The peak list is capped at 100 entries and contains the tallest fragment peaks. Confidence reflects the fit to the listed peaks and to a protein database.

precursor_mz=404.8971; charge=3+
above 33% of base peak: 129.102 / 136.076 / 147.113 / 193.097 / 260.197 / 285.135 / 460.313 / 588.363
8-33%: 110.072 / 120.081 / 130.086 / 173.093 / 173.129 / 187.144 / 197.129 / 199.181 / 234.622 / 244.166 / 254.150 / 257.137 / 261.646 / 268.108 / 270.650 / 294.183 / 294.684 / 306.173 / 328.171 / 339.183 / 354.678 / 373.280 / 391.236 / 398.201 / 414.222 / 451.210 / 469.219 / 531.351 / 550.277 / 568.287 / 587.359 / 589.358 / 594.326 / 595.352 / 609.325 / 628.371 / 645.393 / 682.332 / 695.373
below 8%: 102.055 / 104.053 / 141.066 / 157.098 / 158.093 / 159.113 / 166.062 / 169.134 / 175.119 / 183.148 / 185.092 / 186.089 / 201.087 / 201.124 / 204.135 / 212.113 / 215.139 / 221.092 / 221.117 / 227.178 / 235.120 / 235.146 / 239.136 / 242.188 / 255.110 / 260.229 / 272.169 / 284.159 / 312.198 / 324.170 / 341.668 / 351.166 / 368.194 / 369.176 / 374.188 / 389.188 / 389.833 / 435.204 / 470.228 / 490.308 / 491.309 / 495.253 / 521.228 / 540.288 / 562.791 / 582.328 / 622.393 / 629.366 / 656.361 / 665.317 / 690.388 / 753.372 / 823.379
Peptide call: FHPSVNASILK - 99%
Modified residues: none
Chemical formula: C56H89N15O15
Precursor error: +2.6 ppm
Bond coverage: 8 of 10
Protein: Glutamate dehydrogenase (Celly_1066, F0REU0)
Location: 95-105
Protein's organism: Cellulophaga lytica
Neutral mass: 1211.669 Da
Residues the ladder does not order: F1-H2, P3-S4
Annotation: [(147.113, "y1+"), (260.197, "y2+"), (373.280, "y3+"), (187.144, "y3++"), (460.313, "y4+"), (531.351, "y5+"), (645.393, "y6+"), (285.135, "b2+"), (469.219, "b4+"), (568.287, "b5+"), (682.332, "b6+"), (341.668, "b6++"), (753.372, "b7+"), (129.102, "y1-H2O+"), (130.086, "y1-NH3+"), (242.188, "y2-H2O+"), (628.371, "y6-NH3+"), (451.210, "b4-H2O+"), (550.277, "b5-H2O+"), (823.379, "b8-NH3+"), (257.137, "a2+"), (284.159, "internal PSV"), (398.201, "internal PSVN"), (110.072, "imm H"), (120.081, "imm F")]

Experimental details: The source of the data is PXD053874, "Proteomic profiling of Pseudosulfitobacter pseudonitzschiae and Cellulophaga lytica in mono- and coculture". The study's record names Cellulophaga lytica and Pseudosulfitobacter pseudonitzschiae. Experimental condition: material: cells from agar colonies; medium: RMAR agar (1.2% agar). The sample was digested using trypsin. Run on Orbitrap Exploris 480, fragmented with HCD.